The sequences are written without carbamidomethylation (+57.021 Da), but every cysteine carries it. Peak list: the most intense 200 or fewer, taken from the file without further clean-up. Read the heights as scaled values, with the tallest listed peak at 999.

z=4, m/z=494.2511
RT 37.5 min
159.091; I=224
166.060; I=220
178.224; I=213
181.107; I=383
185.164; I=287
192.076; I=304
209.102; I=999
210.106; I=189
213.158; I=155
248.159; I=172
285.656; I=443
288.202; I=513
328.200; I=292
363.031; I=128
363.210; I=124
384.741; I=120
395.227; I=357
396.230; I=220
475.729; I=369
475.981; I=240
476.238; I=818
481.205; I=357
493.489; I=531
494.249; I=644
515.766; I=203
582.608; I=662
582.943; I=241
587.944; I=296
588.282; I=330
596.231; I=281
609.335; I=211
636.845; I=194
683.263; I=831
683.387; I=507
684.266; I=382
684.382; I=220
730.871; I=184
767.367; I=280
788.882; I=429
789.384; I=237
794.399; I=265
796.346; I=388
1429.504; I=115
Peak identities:
ion	m/z
y2	288.202
y6	794.399
y8++	515.766
y12++	767.367
y14+++	587.944
b2	213.158
a2	185.164
p++++	494.249
y14+++ isotope	588.282
Sequences that fit: {"IVPMMEKDVHYEVDLR": "fairly high"}
Calculated monoisotopic mass: 1972.9751 Da
Bond coverage: 5 of 15
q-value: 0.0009
Species: Mycolicibacterium smegmatis
Residues the ladder does not order: I1-V2, P3-M4, M5-D8, V9-H10, Y11-D14, L15-R16
Probable second peptide in the scan: CLKAPILSDSSCK, charge 3, m/z 493.58; its peaks: y4 481.205, y5 596.231, y6 683.263, b6 683.387, y7 796.346

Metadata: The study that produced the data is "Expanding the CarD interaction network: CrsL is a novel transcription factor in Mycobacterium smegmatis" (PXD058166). The sample comes from Mycolicibacterium smegmatis. Experimental condition: material: cells; genotype: CarD-FLAG; treatment: anhydrotetracycline induction; dose: 1 ng/mL anhydrotetracycline; time: stationary phase (24 h); medium: Middlebrook 7H9 with 0.2% glycerol and 0.05% Tween 80; extract: anti-FLAG immunoprecipitation eluate. Enzyme used for proteolysis: trypsin. Which instrument and fragmentation? Orbitrap Fusion Lumos and HCD.